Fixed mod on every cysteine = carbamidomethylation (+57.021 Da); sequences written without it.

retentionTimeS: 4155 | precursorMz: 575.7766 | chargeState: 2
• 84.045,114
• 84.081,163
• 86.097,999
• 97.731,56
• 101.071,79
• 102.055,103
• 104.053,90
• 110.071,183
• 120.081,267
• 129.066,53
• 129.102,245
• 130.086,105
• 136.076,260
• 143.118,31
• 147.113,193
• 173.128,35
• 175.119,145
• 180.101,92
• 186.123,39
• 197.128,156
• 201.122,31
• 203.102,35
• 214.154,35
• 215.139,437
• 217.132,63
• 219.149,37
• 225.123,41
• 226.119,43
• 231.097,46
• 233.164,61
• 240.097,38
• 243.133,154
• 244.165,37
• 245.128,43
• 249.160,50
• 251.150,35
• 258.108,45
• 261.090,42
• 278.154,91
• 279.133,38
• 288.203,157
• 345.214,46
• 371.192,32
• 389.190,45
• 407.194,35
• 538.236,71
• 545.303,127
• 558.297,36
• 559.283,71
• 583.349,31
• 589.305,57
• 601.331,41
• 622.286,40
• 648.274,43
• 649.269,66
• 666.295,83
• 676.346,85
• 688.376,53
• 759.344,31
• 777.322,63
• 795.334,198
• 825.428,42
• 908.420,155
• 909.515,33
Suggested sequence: EIIEQMEMK
Certainty: 99%
Next best: none close
Mods: none
Formula: C48H83N11O17S2
Precursor error: -2.0 ppm
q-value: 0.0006
Protein match: Exocyst complex component 5 (Exoc5, Q3TPX4)
Residues: 523-531
Organism: Mus musculus
Fragment annotation:
- Imm-L/I, 86.097
- a2, 215.139
- y1-H2O, 129.102
- y6, 795.334
- y1, 147.113
- Imm-K-NH3, 84.081
- y7, 908.420
- b2, 243.133
- Imm-E-H2O, 84.045
- y1-NH3, 130.086
- a1, 102.055
- y2, 278.154
- Imm-M, 104.053
- y5, 666.295
- Imm-Q, 101.071
- y4, 538.236
- y5-NH3, 649.269
- y6-H2O, 777.322
- internal EQ, 258.108
- internal ME, 261.090
- b2-H2O, 225.123
- internal EQ-H2O, 240.097
- y3, 407.194
- internal IEQ, 371.192

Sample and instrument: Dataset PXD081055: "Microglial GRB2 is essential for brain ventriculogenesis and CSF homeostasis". Species sampled: Mus musculus. Sample details: material: whole brain; genotype: wild type (Grb2 fl/fl control). Enzyme: trypsin. The mass spectrometer used was Q Exactive Plus, with HCD as the fragmentation method.